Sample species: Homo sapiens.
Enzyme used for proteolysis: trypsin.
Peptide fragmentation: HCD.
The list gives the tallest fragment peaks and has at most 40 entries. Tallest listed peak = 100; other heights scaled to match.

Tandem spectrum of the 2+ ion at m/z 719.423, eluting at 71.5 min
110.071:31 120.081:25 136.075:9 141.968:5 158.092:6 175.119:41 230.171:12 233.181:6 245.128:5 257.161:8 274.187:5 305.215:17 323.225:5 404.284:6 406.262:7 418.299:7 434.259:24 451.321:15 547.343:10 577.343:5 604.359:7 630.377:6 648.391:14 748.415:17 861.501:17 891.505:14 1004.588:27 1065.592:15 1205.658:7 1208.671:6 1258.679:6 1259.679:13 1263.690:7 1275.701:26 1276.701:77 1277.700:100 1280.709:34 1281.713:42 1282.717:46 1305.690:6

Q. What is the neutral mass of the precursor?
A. 1436.831 Da, which is the difference m/z − 1.00728 multiplied by 2.

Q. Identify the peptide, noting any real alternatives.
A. {"[+304.2071]-ELGSGLFGVVR": 0.99}

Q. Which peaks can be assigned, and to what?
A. imm(F) at 120.081, y1-NH3 at 158.092, y1 at 175.119, y2-NH3 at 257.161, y2 at 274.187, whole tag at 305.215, a1 at 406.262, b1 at 434.259, b2 at 547.343, y5 at 577.343, b3 at 604.359, b5 at 748.415, b6 at 861.501, y9 at 891.505, y10 at 1004.588, b8 at 1065.592

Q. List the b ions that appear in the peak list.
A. b1, b2, b3, b5, b6 and b8.

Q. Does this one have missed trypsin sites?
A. Zero missed sites.

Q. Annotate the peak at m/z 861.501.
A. m/z 861.501 corresponds to b6, i.e. the first 6 residues (ELGSGL), charge 1+.